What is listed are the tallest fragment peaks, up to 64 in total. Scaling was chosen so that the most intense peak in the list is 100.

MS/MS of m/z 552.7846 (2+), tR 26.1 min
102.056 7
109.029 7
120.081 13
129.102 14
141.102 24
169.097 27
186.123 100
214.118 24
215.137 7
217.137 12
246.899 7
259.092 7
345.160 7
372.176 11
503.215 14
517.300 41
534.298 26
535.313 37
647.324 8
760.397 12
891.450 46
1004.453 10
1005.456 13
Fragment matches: {"647.324": "y5", "760.397": "y6", "891.450": "y7", "214.118": "b2", "345.160": "b3", "129.102": "y1-H2O", "186.123": "a2", "259.092": "int EE", "372.176": "int IEE", "503.215": "int MIEE", "102.056": "Imm-E"}
Interpretation: NVMIEEIEK (likely, 75%)
Observed mass: 1103.555 Da

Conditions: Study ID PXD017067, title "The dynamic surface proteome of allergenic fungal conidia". Enzyme: trypsin. The instrument was Q Exactive.